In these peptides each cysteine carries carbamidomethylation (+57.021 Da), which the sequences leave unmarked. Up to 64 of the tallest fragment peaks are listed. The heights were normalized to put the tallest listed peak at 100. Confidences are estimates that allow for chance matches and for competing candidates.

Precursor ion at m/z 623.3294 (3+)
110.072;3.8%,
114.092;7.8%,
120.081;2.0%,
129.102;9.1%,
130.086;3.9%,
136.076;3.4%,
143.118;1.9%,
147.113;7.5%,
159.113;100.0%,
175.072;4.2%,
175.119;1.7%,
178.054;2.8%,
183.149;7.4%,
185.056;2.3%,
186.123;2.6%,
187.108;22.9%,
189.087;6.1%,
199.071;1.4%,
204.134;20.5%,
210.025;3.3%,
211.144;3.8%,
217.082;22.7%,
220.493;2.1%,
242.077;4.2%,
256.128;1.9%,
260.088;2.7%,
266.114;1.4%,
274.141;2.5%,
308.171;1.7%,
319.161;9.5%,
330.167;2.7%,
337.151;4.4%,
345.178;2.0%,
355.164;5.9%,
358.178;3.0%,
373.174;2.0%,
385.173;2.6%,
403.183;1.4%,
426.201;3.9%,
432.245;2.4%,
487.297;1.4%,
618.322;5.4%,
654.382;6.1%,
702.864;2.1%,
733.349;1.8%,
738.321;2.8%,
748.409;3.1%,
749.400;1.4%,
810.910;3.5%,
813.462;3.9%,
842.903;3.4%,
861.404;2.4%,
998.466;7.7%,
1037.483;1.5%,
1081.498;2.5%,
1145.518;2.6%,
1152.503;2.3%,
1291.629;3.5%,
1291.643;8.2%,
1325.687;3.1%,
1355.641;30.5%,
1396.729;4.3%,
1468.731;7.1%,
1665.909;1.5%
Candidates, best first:
- DSGIVAHLFDERNPAVK, probability 99%
Molecular formula: C82H130N24O26; Matched intensity: 41%; Backbone bonds with an ion: 8 of 16; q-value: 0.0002
Marked peaks:
  110.072 imm H
  120.081 imm F
  129.102 y1-H2O
  130.086 y1-NH3
  147.113 y1
  159.113 y3++
  175.072 a2
  185.056 b2-H2O
  242.077 b3-H2O
  260.088 b3
  308.171 int. VAH
  345.178 a4
  355.164 b4-H2O
  373.174 b4
  748.409 y13++
  813.462 y7
  1325.687 y11
  1396.729 y12
  1665.909 y15

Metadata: enzyme=trypsin. Note that the instrument was Orbitrap Fusion. Fragment peaks have been charge-reduced to 1+ wherever their charge could be determined.